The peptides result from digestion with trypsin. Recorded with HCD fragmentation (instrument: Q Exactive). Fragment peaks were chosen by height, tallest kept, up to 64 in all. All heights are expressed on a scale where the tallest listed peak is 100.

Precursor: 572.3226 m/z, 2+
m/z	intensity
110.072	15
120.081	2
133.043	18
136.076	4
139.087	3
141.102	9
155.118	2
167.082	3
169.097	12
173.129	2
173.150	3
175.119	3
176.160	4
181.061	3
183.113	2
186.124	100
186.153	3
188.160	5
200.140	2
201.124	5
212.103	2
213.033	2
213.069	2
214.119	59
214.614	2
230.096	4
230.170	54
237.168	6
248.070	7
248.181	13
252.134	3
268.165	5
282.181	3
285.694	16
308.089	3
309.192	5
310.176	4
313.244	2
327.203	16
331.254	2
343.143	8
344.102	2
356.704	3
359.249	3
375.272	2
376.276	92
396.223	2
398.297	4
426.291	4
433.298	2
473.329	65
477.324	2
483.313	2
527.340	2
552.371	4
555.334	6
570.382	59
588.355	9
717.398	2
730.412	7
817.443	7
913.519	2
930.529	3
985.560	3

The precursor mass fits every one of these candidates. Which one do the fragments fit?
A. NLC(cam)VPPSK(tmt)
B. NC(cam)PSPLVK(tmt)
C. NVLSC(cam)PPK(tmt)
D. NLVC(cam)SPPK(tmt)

(C)

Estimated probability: 99%
Interpreted peaks: imm C(cam) 133.043; int(LS-CO) 173.129; int(LS-H2O) 183.113; a2 186.124; int(LS) 201.124; b2 214.119; tag ion 230.170; int(SC(cam)) 248.070; b3-H2O 309.192; b3-NH3 310.176; b3 327.203; y1-NH3 359.249; y1 376.276; b4-H2O 396.223; y2 473.329; y3-H2O 552.371; y3 570.382; y4 730.412; y5 817.443; y6 930.529